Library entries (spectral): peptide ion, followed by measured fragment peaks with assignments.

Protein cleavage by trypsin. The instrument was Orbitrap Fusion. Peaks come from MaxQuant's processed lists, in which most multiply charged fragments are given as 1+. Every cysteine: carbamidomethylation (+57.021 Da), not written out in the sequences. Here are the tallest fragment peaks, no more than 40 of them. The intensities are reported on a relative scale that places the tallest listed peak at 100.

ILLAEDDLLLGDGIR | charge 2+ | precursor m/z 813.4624
118.780 9
120.080 10
129.102 21
133.086 23
136.075 22
146.948 9
147.114 15
159.092 12
169.900 9
175.119 11 y1
199.180 87 a2
210.025 9
221.255 17
221.281 18
227.176 100 b2
302.422 8
324.093 10
345.225 31 y3
517.272 18 y5
594.361 38
630.349 19 y6
712.476 10
743.435 13 y7
856.526 14 y8
1001.588 10
1086.546 16
1215.618 30 y11
1286.647 39 y12
1399.741 12 y13
1678.463 10
Probability correct: 99%

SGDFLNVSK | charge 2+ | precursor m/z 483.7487
102.055 7
110.071 42
117.066 64 a2
120.081 80 immonium F
129.102 32 y1-H2O
130.086 24 y1-NH3
136.076 14
140.105 7
145.061 100 b2
147.113 21 y1
147.543 8
158.092 21
160.042 7
175.118 17
178.054 11
186.123 8
188.103 13
189.249 7
210.026 27
220.707 41
228.134 17 int LN
234.146 50 y2
235.108 26
242.077 9 b3-H2O
260.088 63 b3
262.332 9
263.599 8
269.910 8
333.213 24 y3
360.571 7
375.204 12 int FLN
447.256 38 y4
560.339 40 y5
638.311 9
707.404 26 y6
726.269 8
769.261 7
822.412 7
879.451 14 y8
984.128 8
Probability correct: 99%